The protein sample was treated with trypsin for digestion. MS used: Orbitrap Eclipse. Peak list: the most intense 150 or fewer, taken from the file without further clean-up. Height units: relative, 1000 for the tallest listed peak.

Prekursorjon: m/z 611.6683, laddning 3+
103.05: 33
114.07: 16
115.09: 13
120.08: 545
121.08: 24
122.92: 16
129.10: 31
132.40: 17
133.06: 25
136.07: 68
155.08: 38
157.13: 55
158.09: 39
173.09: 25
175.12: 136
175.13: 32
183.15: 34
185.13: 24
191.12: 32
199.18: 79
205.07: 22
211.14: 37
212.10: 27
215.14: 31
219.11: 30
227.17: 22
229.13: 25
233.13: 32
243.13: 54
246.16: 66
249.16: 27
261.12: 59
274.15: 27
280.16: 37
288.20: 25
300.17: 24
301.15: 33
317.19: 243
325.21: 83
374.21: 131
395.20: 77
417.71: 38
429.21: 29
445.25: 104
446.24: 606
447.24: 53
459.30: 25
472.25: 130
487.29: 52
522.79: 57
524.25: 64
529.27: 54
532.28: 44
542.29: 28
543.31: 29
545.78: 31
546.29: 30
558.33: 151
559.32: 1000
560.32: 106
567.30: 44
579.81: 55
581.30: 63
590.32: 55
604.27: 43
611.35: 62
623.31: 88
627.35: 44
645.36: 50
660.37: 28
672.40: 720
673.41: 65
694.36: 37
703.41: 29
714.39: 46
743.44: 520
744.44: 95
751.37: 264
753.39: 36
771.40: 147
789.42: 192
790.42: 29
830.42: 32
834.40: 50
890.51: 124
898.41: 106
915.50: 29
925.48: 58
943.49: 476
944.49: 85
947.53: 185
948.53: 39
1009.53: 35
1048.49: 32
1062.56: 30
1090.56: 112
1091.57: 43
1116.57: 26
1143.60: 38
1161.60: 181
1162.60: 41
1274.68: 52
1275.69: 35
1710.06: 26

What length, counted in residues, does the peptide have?
Length: 18 residues.

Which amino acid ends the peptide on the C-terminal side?
Arginine, R.

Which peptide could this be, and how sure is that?
LPYLASSGPGFALLEAAR, fairly confident or PLYLASSGPGFALLEAAR, doubtful

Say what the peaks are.
559.32 (y5), 672.40 (y6), 446.24 (y4), 120.08 (Imm-F), 743.44 (y7), 943.49 (b10), 317.19 (y3), 789.42 (b8), 947.53 (y9), 1161.60 (b12), 558.33 (b5), 771.40 (b8-H2O), 175.12 (y1), 374.21 (b3), 890.51 (y8), 1090.56 (b11), 560.32 (y5 13C), 445.25 (int. PYLA), 744.44 (y7 13C), 944.49 (b10 13C), 199.18 (int. LL-CO), 136.07 (Imm-Y), 246.16 (y2), 673.41 (y6 13C), 261.12 (int. PY), 925.48 (b10-H2O), 522.79 (y10++), 157.13 (int. LA-CO), 243.13 (int. LE), 447.24 (y4 13C), 487.29 (b4), 1274.68 (b13), 645.36 (b6), 714.39 (b7-H2O), 532.28 (int. PYLAS), 627.35 (b6-H2O), 1162.60 (b12 13C), 158.09 (y1-NH3), 948.53 (y9 13C), 155.08 (int. GP), 211.14 (b2), 280.16 (y5++), 1275.69 (b13 13C), 183.15 (a2), 191.12 (int. FA-CO), 233.13 (int. PY-CO), 215.14 (int. LE-CO), 1062.56 (a11), 219.11 (int. FA), 429.21 (y4-NH3), 790.42 (b8 13C), 915.50 (a10), 212.10 (int. GPG), 229.13 (y2-NH3), 459.30 (a4), 185.13 (int. LA), 300.17 (y3-NH3), 121.08 (Imm-F 13C), 227.17 (int. LL)